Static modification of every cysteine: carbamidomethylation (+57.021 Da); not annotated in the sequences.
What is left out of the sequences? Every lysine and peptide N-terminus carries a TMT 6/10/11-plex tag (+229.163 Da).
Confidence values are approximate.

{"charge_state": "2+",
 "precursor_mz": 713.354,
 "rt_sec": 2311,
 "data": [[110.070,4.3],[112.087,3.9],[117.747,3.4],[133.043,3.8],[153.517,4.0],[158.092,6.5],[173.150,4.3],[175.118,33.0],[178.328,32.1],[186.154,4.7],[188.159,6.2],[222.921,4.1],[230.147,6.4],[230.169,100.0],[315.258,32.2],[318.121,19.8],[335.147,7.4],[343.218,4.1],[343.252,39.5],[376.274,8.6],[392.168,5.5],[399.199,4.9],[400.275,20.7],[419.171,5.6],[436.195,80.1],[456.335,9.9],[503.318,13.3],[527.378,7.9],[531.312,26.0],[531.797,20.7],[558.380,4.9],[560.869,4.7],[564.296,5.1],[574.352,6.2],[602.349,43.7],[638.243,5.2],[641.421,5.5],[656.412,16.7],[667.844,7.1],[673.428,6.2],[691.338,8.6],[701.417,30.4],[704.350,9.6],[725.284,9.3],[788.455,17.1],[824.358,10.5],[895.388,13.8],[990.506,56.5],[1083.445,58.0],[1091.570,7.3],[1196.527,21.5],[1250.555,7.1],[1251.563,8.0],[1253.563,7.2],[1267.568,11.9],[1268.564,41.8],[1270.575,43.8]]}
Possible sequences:
  LGMAVSSDTCR | 0.99
Molecular formula: C54[13C]4H101N16[15N]O20S2; Theoretical neutral mass: 1424.6955 Da; Share of listed intensity explained: 65%; Bond coverage: 9 of 10; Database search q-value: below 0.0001; Taxon: Homo sapiens; Precursor neutral mass: 1424.693 Da
Assigned peaks: 230.169 intact tag; 436.195 y3; 1083.445 y10; 990.506 b8; 602.349 b4; 343.252 b1; 175.118 y1; 315.258 a1; 701.417 b5; 531.312 b3; 400.275 b2; 318.121 y2-NH3; 788.455 b6; 895.388 y8; 503.318 a3; 824.358 y7; 704.350 precursor-H2O++; 725.284 y6; 335.147 y2; 158.092 y1-NH3; 574.352 a4; 419.171 y3-NH3; 112.087 immonium R-NH3; 133.043 immonium C(cam)

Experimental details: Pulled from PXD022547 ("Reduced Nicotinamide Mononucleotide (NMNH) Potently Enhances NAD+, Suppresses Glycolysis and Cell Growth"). Sample source (organism): Homo sapiens. Sample conditions: material: cultured cells. The protease used was trypsin. Peptides were fragmented with HCD and the spectra were recorded on Orbitrap Fusion Lumos.